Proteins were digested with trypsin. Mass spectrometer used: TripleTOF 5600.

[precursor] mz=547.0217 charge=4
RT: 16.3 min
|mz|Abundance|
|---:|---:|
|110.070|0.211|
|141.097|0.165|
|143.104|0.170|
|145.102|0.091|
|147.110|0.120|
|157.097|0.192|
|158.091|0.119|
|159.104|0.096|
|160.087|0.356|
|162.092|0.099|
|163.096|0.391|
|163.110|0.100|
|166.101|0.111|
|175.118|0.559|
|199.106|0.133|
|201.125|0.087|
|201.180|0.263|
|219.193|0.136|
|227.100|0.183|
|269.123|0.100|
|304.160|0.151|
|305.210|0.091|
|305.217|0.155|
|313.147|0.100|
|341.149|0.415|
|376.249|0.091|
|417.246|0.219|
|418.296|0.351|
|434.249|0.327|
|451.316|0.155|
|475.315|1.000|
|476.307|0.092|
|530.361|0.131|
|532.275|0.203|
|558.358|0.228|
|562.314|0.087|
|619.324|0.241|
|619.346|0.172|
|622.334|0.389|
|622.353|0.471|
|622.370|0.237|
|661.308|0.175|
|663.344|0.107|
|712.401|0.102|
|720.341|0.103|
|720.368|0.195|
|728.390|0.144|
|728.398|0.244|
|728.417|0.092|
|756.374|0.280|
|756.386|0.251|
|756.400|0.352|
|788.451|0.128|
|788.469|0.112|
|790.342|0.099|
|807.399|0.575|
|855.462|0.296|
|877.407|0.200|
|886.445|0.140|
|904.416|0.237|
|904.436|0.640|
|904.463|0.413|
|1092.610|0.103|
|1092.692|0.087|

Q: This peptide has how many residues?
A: Its length is 16 residues.

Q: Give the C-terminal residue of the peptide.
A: That is arginine (R).

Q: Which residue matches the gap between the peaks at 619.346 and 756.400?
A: The spacing of 137.054 matches histidine (H), whose residue mass is 137.059.

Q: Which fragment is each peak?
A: y1 175.118, y2 304.160, y3 417.246, y4 532.275, y5 661.308, y7 877.407, b1 434.249, b2 562.314, b3 619.346, b4 756.400, b5 855.462, y1-NH3 158.091, a4 728.398, int(PEN) 341.149, immonium H 110.070, cleaved tag 305.210

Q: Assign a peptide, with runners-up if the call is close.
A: [+304.2054]-EQGHVPENLSEEDIER
Conf.: almost certain
Competing matches: n/a